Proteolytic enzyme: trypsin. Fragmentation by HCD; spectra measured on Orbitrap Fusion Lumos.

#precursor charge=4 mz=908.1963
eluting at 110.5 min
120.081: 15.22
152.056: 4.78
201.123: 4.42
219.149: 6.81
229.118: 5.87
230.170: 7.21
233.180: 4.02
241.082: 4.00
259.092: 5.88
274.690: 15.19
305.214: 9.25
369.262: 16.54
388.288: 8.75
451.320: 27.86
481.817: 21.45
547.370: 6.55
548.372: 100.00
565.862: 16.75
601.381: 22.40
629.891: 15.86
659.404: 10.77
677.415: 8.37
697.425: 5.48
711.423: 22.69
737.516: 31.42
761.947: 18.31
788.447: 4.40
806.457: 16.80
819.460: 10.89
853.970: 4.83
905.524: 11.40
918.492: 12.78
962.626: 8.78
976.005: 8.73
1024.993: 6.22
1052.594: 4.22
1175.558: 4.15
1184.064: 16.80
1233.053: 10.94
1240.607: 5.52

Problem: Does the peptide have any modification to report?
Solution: Yes (a TMTpro tag on the N-terminus, a TMTpro tag on K1, phosphorylation on S11 and a TMTpro tag on K24).

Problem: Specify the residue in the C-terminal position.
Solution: K (lysine).

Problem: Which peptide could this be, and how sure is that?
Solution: (tmtpro)-K(tmtpro)PQPAAGYTDS(ph)EDEGDDLFVEEPK(tmtpro)
Probability correct: 98%

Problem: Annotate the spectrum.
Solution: 120.081 is immonium F, 201.123 is internal DL-CO, 229.118 is internal DL, 241.082 is internal EE-H2O, 259.092 is internal EE, 274.690 is y2(2+), 305.214 is tag ion, 369.262 is b1(2+), 451.320 is y1, 481.817 is b3(2+), 548.372 is y2, 565.862 is b5(2+), 601.381 is b6(2+), 629.891 is b7(2+), 659.404 is y3-H2O, 677.415 is y3, 711.423 is b8(2+), 737.516 is b1, 761.947 is b9(2+), 788.447 is y4-H2O, 806.457 is y4, 819.460 is b10(2+), 853.970 is b11-H3PO4(2+), 905.524 is y5, 918.492 is b12-H3PO4(2+), 962.626 is b3, 976.005 is b13-H3PO4(2+), 1024.993 is b13(2+), 1052.594 is y6, 1184.064 is b17-H3PO4(2+), 1233.053 is b17(2+), 1240.607 is b18-H3PO4(2+)